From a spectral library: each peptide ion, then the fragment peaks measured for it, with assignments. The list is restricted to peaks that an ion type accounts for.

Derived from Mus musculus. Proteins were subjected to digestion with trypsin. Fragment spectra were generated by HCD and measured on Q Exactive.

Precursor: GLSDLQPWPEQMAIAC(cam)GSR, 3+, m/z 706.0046
159.091 12 = immonium W
171.113 12 = b2
175.119 9 = y1
201.122 8 = internal LS
227.103 16 = internal PE
256.144 9 = internal PW-CO
284.139 39 = internal PW
319.174 9 = y3
355.162 47 = b4-H2O
373.175 11 = b4
468.249 9 = b5-H2O
479.202 41 = y4
486.254 13 = b5
550.241 100 = y5
601.774 11 = y11-NH3^2
610.276 10 = y11^2
663.325 73 = y6
734.364 66 = y7
865.401 45 = y8
897.452 15 = b8
993.479 15 = y9
1219.571 70 = y11
Confidence: 99%

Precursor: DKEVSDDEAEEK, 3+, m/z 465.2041
102.055 41 = immonium E
129.103 100 = y1-H2O
130.086 56 = y1-NH3
147.113 53 = y1
173.093 7 = internal EA-CO
201.087 11 = internal EA
203.067 12 = internal SD
226.120 31 = b2-H2O
258.145 34 = y2-H2O
276.156 43 = y2
355.161 13 = b3-H2O
373.174 19 = b3
387.189 36 = y3-H2O
405.202 9 = y3
472.242 31 = b4
476.236 60 = y4
605.281 17 = y5
720.297 15 = y6
789.339 11 = b7
Confidence: 99%

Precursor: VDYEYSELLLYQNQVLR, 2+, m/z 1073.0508
175.119 9 = y1
293.111 11 = internal YE
507.205 13 = b4
629.377 21 = y5
757.432 46 = y6
920.494 100 = y7
1033.587 99 = y8
1146.661 75 = y9
1259.759 23 = y10
1388.767 18 = y11
1475.822 25 = y12
Confidence: 99%